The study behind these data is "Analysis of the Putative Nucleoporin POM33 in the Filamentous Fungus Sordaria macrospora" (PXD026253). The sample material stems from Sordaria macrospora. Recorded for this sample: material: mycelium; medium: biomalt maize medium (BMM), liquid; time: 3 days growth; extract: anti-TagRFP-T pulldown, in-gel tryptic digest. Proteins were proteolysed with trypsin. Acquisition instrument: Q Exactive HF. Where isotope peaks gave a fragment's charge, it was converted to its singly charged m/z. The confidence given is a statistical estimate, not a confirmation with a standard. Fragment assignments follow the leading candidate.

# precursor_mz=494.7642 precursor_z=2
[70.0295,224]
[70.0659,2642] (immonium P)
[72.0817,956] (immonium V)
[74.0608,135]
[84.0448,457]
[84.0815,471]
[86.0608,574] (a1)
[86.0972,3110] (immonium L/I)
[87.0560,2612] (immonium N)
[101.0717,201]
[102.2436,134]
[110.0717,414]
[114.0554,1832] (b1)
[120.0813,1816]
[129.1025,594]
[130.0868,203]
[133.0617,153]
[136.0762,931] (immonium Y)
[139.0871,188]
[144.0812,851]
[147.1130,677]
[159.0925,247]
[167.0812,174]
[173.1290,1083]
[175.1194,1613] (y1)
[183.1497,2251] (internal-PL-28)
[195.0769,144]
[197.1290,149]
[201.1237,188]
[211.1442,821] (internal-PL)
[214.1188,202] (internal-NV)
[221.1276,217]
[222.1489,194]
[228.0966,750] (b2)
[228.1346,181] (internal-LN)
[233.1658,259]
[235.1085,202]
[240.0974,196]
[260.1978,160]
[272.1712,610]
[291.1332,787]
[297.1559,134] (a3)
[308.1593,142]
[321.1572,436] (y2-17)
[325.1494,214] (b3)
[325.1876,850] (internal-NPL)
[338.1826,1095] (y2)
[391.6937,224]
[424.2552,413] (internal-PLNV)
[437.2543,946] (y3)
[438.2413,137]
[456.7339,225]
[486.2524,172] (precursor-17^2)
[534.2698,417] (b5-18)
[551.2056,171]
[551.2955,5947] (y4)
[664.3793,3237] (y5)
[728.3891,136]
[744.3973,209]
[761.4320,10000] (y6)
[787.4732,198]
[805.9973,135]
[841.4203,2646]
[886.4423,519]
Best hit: [+42.0106]-ANPLNVYR (confidence 99%)
PTMs: acetylation on the N-terminus; Chemical formula: C44H69N13O13; Calculated monoisotopic mass: 987.5138 Da; Share of listed intensity explained: 73%; Cleavages seen: 7 of 7; Protein match: Rhodanese domain-containing protein (SMACR_09686, A0A8S8ZGX2); Location: 2-9; Neutral mass: 987.514 Da; Stretches of unproven order: none